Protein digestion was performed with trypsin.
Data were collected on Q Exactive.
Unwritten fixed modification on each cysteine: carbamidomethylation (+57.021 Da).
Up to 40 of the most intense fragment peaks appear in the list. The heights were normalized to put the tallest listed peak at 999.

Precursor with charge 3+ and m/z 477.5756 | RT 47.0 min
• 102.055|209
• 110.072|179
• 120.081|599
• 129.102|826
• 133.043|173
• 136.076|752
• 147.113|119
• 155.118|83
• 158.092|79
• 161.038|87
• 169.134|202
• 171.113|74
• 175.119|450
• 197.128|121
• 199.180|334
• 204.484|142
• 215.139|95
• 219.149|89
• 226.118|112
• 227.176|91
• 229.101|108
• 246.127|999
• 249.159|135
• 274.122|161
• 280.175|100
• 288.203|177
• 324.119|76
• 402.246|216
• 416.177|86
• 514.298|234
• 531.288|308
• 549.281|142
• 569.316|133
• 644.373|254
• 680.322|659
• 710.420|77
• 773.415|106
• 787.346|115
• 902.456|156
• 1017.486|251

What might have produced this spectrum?
- IGDKDEELENLR (near certain, 99%)

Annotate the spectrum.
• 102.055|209 imm E
• 110.072|179 ?
• 120.081|599 ?
• 129.102|826 ?
• 133.043|173 ?
• 136.076|752 ?
• 147.113|119 ?
• 155.118|83 ?
• 158.092|79 y(1)-NH3
• 161.038|87 ?
• 169.134|202 ?
• 171.113|74 b(2)
• 175.119|450 y(1)
• 197.128|121 ?
• 199.180|334 ?
• 204.484|142 ?
• 215.139|95 ?
• 219.149|89 ?
• 226.118|112 ?
• 227.176|91 ?
• 229.101|108 ?
• 246.127|999 ?
• 249.159|135 ?
• 274.122|161 ?
• 280.175|100 ?
• 288.203|177 y(2)
• 324.119|76 ?
• 402.246|216 y(3)
• 416.177|86 internal-GDKD
• 514.298|234 ?
• 531.288|308 y(4)
• 549.281|142 ?
• 569.316|133 ?
• 644.373|254 y(5)
• 680.322|659 ?
• 710.420|77 ?
• 773.415|106 y(6)
• 787.346|115 b(7)
• 902.456|156 y(7)
• 1017.486|251 y(8)

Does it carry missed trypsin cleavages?
1 skipped, after K4.

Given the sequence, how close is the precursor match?
Calculated m/z: 477.5756; error: +0.1 ppm.